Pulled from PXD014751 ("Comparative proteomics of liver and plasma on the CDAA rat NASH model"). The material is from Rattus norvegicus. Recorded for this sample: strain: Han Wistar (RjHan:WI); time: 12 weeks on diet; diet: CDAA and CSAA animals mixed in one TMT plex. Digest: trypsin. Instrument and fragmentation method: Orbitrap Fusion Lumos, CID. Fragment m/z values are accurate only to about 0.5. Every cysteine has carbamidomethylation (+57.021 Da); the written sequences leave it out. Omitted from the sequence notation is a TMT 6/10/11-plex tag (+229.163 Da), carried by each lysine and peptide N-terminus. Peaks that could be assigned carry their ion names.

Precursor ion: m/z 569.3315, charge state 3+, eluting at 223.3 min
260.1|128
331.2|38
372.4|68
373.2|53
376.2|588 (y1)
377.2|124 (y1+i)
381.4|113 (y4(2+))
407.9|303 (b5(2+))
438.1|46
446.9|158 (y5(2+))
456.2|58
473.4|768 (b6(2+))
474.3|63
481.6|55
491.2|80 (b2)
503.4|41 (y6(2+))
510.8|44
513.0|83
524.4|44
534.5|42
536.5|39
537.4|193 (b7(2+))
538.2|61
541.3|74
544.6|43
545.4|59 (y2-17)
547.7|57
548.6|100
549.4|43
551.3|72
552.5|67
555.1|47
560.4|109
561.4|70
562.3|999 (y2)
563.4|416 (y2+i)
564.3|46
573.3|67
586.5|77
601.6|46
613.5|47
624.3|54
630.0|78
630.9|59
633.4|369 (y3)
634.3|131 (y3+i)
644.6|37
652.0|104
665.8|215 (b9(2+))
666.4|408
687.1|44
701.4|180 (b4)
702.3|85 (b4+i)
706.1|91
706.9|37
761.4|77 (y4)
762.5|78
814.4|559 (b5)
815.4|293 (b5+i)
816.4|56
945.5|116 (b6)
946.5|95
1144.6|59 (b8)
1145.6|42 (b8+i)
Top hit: NFPLLMQAWK - secure
Chemical formula: C76[13C]8H130N16[15N]2O17S
Monoisotopic mass: 1704.9791 Da
Precursor error: -3.8 ppm
Bond coverage: 7 of 9
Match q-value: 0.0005
From protein: Aldehyde dehydrogenase, mitochondrial (Aldh2, P11884)
Organism: Rattus norvegicus
Neutral mass: 1704.973 Da